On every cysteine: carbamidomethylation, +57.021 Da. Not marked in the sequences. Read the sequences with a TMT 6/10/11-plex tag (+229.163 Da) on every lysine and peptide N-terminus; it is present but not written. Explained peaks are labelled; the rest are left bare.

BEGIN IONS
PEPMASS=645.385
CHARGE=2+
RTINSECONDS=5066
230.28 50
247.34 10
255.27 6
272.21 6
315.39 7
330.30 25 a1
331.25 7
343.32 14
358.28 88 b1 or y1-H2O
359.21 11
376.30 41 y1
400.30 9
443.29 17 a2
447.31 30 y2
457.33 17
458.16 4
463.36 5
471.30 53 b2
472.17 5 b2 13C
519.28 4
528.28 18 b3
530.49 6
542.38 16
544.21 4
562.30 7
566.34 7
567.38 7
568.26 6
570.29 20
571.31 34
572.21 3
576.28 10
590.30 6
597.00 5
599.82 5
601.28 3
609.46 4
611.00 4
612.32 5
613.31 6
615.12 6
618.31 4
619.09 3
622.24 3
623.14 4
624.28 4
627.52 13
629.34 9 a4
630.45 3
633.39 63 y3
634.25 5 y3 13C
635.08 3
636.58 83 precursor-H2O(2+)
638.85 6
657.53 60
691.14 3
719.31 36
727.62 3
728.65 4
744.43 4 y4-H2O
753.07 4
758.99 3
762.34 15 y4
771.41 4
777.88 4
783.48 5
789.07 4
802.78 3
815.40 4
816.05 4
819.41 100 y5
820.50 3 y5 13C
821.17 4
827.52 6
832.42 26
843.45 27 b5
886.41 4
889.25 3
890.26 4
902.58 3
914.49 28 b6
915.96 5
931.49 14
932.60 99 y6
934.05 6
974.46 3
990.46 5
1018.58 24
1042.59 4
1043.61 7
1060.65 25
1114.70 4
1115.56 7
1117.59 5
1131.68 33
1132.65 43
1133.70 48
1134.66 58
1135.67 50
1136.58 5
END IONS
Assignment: QIGEWAK (prob. 0.99)
PTMs: only the fixed ones | Elemental formula: C54[13C]8H98N12[15N]2O15 | Calculated monoisotopic mass: 1288.7545 Da | Share of listed intensity explained: 44% | Backbone bonds with an ion: 6 of 6 | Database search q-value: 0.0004 | Organism: Paratrimastix pyriformis | Measured neutral mass: 1288.755 Da | Order not fixed by the main ion series: none

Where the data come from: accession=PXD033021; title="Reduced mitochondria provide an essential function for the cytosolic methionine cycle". Species of origin: Paratrimastix pyriformis. Conditions of this sample: material: cells; tmt channels: differential centrifugation subcellular fractions (LOPIT). Digestion of the proteins employed trypsin. The spectra come from Orbitrap Fusion, and fragmentation was by CID. Fragment m/z values are accurate only to about 0.5.